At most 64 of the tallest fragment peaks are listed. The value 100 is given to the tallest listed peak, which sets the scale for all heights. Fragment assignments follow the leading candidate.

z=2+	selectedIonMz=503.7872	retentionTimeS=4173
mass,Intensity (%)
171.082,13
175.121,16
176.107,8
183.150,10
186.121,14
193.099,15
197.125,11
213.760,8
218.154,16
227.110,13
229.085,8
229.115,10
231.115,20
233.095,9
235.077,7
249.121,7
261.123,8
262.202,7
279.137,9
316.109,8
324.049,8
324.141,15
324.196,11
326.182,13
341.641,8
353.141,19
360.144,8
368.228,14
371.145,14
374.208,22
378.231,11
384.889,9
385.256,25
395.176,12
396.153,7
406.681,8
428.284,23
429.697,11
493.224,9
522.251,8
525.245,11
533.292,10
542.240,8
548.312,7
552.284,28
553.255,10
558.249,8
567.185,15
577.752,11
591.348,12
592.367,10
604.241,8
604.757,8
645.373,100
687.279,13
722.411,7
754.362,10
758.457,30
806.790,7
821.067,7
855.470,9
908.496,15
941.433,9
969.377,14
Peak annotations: y(1) at 175.121, y(3) at 385.256, y(4) at 548.312, y(5) at 645.373, y(6) at 758.457, b(2) at 249.121, y(3)-17 at 368.228, b(2)-18 at 231.115, int(LPY) at 374.208
Best match: FTLPYPLR
Probability: 99%
Modified residues: none | Molecular formula: C50H75N11O11 | Monoisotopic mass: 1005.5648 Da | Precursor mass error: -4.9 ppm | Explained intensity: 29% | Bonds covered: 5 of 7 | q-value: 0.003 | Source protein: Very-long-chain (3R)-3-hydroxyacyl-CoA dehydratase (Hacd3, A6J5D7) | Peptide ends: one end was not made by the enzyme

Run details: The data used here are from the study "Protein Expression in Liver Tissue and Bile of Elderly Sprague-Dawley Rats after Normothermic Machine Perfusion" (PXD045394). Sample source (organism): Rattus norvegicus. Liver tissue homogenized and lyophilized; bile after 6 h perfusion; FASP digestion and desalting; nanoHPLC (UltiMate 3000) coupled to ESI-QTOF Impact II; ProteinScape label-free quantification, emPAI for bile. Conditions of this sample: strain: Sprague-Dawley; material: liver tissue. The digesting enzyme was trypsin. Mass spectrometer used: impact II.